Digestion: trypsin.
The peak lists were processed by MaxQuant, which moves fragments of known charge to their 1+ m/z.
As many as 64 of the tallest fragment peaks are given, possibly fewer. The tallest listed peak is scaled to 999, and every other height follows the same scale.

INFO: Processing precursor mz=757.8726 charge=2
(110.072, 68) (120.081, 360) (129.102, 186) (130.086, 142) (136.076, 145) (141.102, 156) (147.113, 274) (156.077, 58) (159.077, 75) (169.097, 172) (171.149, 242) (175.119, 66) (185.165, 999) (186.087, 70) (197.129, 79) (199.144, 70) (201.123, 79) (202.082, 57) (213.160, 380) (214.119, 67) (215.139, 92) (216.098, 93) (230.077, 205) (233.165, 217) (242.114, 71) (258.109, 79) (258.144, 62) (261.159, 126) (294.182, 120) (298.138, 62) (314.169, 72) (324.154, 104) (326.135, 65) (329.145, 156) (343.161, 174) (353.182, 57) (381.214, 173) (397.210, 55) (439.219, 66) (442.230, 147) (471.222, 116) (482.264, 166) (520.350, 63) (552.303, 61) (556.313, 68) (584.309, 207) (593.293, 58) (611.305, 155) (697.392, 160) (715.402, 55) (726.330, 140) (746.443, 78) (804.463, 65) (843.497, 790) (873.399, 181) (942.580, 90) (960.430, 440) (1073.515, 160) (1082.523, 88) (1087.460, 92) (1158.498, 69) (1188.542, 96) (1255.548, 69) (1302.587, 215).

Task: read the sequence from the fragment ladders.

Charge 2+ and m/z 757.8726 put the neutral mass of the precursor at 1513.731 Da.

y ladder from the C-terminus, baseline water + proton = 19.018:
y1 147.113: +128.095 = K
y2 294.182: +147.069 = F
y3 381.214: +87.032 = S
y4 482.264: +101.050 = T
y5 611.305: +129.041 = E
y6 726.330: +115.025 = D
y7 873.399: +147.069 = F
y8 960.430: +87.031 = S
y9 1073.515: +113.085 = L/I
y10 1188.542: +115.027 = D
y11 1302.587: +114.045 = N
Gap between the last y ion and the whole peptide (MH+): 212.15 = a gap, perhaps L/I + V

From a start of one proton (1.007), the b ions read from the N-terminal end:
b2 213.160: +212.153 = a gap, perhaps L/I + V
b4 442.230: +229.070 = a gap, perhaps D + N

From these steps alone: (212.153 Da)NDLSFDETSFK. Leu and Ile weigh the same, so both are written L.

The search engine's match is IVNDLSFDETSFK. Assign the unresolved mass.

The gap of 212.153 is IV, calculated 212.152.
Calculated mass 1513.730 Da; observed 1513.731 Da.

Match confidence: firm, 99%
Peak identities: {"y_1": 147.113, "y_2": 294.182, "y_3": 381.214, "y_4": 482.264, "y_5": 611.305, "y_6": 726.330, "y_7": 873.399, "y_8": 960.430, "y_9": 1073.515, "y_10": 1188.542, "y_11": 1302.587, "b_2": 213.160, "b_4": 442.230, "y_1-H2O": 129.102, "y_1-NH3": 130.086, "y_5-H2O": 593.293, "a_2": 185.165, "internal-LS": 201.123, "internal-ND-CO": 202.082, "internal-VN": 214.119, "internal-ND": 230.077, "internal-VND": 329.145, "internal-NDL": 343.161, "imm(F)": 120.081}